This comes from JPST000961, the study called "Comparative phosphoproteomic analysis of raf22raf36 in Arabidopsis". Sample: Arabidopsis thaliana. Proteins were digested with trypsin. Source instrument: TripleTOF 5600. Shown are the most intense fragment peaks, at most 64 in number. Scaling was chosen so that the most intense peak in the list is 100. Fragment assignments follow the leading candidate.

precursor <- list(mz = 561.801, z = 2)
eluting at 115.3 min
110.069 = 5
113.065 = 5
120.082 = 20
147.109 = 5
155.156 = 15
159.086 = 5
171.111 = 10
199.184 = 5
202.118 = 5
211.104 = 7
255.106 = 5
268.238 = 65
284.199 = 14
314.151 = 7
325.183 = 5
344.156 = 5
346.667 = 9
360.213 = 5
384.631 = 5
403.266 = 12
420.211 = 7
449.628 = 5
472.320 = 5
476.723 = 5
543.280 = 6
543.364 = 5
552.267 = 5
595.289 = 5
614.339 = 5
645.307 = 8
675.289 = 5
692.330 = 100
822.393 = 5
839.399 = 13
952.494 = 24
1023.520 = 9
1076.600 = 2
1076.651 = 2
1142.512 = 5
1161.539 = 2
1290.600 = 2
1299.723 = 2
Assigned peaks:
* 595.289 = y5
* 692.330 = y6
* 346.667 = y6^2
* 839.399 = y7
* 420.211 = y7^2
* 952.494 = y8
* 1023.520 = y9
* 171.111 = b2
* 284.199 = b3
* 344.156 = y3-17
* 822.393 = y7-17
* 120.082 = immonium F
Sequences that fit:
  VAIFPSFGER, 0.99
Molecular formula: C53H79N13O14
Backbone bonds with an ion: 5 of 9
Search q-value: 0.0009
Observed mass: 1121.587 Da
Peptide ends: one end was not made by the enzyme
Order taken from the database: S6-R10